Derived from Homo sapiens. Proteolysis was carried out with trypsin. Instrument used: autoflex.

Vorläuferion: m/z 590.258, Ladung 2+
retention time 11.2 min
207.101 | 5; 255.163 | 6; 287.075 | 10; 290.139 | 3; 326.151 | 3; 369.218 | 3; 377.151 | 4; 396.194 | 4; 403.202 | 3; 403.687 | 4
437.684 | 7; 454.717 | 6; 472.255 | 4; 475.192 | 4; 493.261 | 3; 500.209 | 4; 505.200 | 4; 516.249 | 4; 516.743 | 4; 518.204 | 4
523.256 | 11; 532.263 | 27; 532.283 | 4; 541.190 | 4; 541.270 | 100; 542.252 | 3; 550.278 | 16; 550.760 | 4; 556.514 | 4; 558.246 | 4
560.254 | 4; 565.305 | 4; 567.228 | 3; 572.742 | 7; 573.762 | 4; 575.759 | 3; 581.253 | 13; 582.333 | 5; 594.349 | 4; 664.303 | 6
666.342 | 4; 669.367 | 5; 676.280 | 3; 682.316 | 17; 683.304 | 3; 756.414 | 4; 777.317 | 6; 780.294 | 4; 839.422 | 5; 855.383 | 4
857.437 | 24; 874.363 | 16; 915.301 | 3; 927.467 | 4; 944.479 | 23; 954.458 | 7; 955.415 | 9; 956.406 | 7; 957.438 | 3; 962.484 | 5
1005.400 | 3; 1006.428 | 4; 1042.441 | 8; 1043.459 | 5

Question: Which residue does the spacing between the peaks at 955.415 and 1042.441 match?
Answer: The gap amounts to 87.026; the matching residue is serine (S) at residue mass 87.032.

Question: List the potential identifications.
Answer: HSTSSLS[Phospho]PQR - very high

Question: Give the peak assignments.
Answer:
567.228	y4
955.415	y8
1042.441	y9
326.151	b3
500.209	b5
780.294	b7
1005.400	b9
582.333	y5-H3PO4
669.367	y6-H3PO4
756.414	y7-H3PO4
857.437	y8-H3PO4
944.479	y9-H3PO4
682.316	b7-H3PO4
541.270	p-H3PO4^2+
581.253	p-H2O^2+

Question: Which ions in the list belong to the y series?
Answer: y4, y8 and y9.

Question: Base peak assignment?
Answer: Peak m/z 541.270 -> p-H3PO4^2+: the whole peptide after loss of phosphoric acid.

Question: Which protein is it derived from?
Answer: Histone-lysine N-methyltransferase 2A (KMT2A, Q03164), residues 2195 to 2204.

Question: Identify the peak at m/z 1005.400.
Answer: m/z 1005.400 = b9; the first 9 residues (HSTSSLSPQ), charge 1+.